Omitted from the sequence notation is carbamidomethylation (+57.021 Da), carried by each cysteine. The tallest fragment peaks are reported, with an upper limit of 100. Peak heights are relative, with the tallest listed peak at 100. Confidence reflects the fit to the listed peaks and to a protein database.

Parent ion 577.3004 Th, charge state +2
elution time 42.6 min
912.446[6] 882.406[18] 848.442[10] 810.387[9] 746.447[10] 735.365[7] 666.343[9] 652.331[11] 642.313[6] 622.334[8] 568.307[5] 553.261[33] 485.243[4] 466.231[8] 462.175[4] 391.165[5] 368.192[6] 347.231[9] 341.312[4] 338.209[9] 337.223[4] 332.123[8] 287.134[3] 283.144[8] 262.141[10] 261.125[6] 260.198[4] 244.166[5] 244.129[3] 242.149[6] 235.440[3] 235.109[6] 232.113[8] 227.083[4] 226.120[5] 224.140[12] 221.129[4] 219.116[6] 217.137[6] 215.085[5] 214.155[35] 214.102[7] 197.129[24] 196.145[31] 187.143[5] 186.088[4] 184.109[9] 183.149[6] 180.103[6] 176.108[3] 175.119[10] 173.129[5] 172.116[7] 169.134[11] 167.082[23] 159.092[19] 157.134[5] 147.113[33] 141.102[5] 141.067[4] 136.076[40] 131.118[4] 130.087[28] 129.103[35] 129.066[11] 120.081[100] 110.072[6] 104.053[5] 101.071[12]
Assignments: 101.071 (a1) | 104.053 (Imm-M) | 120.081 (Imm-F) | 129.103 (y1-H2O) | 130.087 (y1-NH3) | 147.113 (y1) | 214.155 (a2) | 224.140 (b2-H2O) | 242.149 (b2) | 244.129 (y2-H2O) | 261.125 (internal LM[Oxidation]) | 262.141 (y2) | 337.223 (b3-H2O) | 338.209 (b3-NH3) | 391.165 (internal M[Oxidation]VSG) | 466.231 (y4) | 485.243 (b4-NH3) | 553.261 (y5) | 652.331 (y6) | 735.365 (y7-CH4SO) | 912.446 (y8)
Peptide: QILM[Oxidation]VSGFDK
How sure: more likely than not
Other contenders: QLLM[Oxidation]VSGFDK, less likely
I/L variants: identical fragment masses.
Observed mass: 1152.586 Da

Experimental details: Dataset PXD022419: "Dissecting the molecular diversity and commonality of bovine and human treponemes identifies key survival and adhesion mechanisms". Sample conditions: organism: Treponema pedis; material: cell pellet. Digestion of the proteins employed trypsin. The mass spectrometer used for acquisition was Q Exactive.